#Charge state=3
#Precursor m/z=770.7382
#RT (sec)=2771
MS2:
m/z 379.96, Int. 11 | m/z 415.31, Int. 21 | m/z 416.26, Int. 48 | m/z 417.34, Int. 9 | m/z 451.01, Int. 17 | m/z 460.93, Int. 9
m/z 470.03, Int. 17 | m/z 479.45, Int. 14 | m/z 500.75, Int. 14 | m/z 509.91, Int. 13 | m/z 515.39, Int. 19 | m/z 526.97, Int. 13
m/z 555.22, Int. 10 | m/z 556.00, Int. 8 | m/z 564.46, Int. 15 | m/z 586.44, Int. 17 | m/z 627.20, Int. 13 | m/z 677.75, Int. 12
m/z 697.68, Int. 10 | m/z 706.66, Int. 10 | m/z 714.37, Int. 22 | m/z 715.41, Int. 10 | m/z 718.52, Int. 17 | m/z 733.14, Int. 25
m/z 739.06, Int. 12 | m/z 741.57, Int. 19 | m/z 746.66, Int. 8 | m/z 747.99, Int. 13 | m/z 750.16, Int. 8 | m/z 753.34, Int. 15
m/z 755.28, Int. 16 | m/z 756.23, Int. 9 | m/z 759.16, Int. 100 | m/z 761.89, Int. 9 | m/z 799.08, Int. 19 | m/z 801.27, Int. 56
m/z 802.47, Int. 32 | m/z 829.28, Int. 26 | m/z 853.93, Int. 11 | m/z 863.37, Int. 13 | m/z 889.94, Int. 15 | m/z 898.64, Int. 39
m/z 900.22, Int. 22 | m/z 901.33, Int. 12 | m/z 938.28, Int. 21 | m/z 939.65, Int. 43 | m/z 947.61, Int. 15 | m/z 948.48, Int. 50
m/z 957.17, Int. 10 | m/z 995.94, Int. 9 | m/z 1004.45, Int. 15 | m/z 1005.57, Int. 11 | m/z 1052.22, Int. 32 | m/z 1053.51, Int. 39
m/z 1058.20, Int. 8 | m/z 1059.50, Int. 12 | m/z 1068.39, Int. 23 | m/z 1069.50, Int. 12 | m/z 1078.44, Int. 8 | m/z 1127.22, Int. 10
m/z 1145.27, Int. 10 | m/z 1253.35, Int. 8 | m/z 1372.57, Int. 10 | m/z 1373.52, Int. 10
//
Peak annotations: y3 +LQR = 416.26; y5 +AV = 586.44; y6 +Q = 714.37; y7 +S = 801.27; y8 +H = 938.28; y9 +N = 1052.22; y9^2+ = 526.97; y14^2+ = 741.57; b7 = 829.28; b8 +A = 900.22; b13 = 1372.57; b14^2+ +H = 755.28; b15^2+ +S = 799.08; b16^2+ +Q = 863.37; b19^2+ +AVL = 1004.45; b20^2+ +Q = 1068.39; b11-H2O^2+ = 564.46; y4 or b3 = 515.39; y12^2+ or b13-H2O^2+ = 677.75; y18^2+ or b17^2+ = 898.64; y3 13C = 417.34; y6 13C = 715.41; y7 13C = 802.47; b8 13C = 901.33; b13 13C = 1373.52
First choice: [TMT6plex]-ADVGGEAAGTSINHSQAVLQR (confident, 99%)
Elemental formula: C93[13C]4H161N30[15N]O34; Calculated mass: 2309.1927 Da; Intensity explained: 45%; Backbone bonds with an ion: 10 of 20; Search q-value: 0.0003; From protein: BTB/POZ domain-containing protein 17 (BTBD17, A6NE02); Residues: 32-52; Protein's organism: Homo sapiens; Measured neutral mass: 2309.193 Da; Order not fixed by the main ion series: A1-A7, G9-I12, A17-V18

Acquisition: Organism(s): Homo sapiens. Experimental condition: run type: fraction series; material: hiPSC-derived pancreatic endocrine cells and adult pancreatic islets (mixed in TMT pool); extract: basic pH reversed-phase peptide fraction. Digestion was done with trypsin. Fragmentation: CID; instrument: Orbitrap Fusion. The fragment scans are low resolution (about ±0.5 m/z).